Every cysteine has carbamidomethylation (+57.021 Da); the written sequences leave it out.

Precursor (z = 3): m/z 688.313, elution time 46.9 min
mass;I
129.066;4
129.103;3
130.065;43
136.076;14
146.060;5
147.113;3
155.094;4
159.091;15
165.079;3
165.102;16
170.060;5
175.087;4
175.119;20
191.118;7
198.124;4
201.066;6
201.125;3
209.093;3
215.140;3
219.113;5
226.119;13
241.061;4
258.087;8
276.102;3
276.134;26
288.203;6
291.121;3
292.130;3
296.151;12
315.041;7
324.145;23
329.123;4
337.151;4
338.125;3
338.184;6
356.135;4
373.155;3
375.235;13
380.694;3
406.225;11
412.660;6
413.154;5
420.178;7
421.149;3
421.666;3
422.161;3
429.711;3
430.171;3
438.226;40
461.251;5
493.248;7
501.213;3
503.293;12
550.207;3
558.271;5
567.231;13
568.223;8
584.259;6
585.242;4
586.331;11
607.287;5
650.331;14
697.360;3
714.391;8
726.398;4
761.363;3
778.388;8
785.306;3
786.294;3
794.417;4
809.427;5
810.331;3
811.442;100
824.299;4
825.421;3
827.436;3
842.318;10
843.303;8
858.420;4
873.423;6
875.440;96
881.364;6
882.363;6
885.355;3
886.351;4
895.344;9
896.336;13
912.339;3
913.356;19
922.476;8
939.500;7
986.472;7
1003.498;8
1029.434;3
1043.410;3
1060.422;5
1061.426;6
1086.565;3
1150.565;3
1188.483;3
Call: HWNEW[Dioxidation]GAFQPQM[Oxidation]QSLR
Confidence in the match: 0.90
Competing matches: none found
Modifications: dioxidation on W5 and oxidation on M12
Matched intensity: 69%
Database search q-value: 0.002
Protein's organism: Homo sapiens
Neutral mass: 2061.917 Da
Order not fixed by the main ion series: H1-W2, N3-E4
Interpreted peaks:
  129.066 internal GA
  159.091 immonium W
  175.119 y1
  191.118 internal AF-CO
  198.124 internal QP-CO
  201.125 internal SL
  219.113 internal AF
  226.119 internal QP
  276.102 internal QM[Oxidation]
  276.134 internal FQ
  288.203 y2
  296.151 a2
  324.145 b2
  373.155 internal PQM[Oxidation]
  375.235 y3
  380.694 y6-H2O^2
  406.225 y7-CH4SO^2
  412.660 b6-H2O^2
  413.154 b6-NH3^2
  420.178 b3-H2O
  421.666 b6^2
  429.711 y7-NH3^2
  430.171 internal WNE
  438.226 y7^2
  493.248 y8-H2O^2
  501.213 internal QPQM[Oxidation]
  503.293 y4
  550.207 b4-NH3
  567.231 b4
  586.331 y5-CH4SO
  650.331 y5
  714.391 y6-CH4SO
  761.363 y6-NH3
  778.388 y6
  785.306 b5
  811.442 y7-CH4SO
  842.318 b6
  858.420 y7-NH3
  875.440 y7
  895.344 b7-H2O
  896.336 b7-NH3
  913.356 b7
  939.500 y8-CH4SO
  986.472 y8-NH3
  1003.498 y8
  1043.410 b8-NH3
  1060.422 b8
  1061.426 b8+i
  1086.565 y9-CH4SO
  1150.565 y9
  1188.483 b9

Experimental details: The sample was taken from Homo sapiens. Lens regions homogenized and split into water-soluble, urea-soluble and urea-insoluble fractions; reduced, alkylated, trypsin-digested, STAGE-tip cleaned; nanoLC C18 90-min gradient, Q Exactive Plus, data-dependent HCD MS/MS. Sample details: material: lens fiber cells; extract: urea-insoluble fraction; lens region: outer nucleus. Proteolysis: trypsin. MS2 fragmentation method: HCD.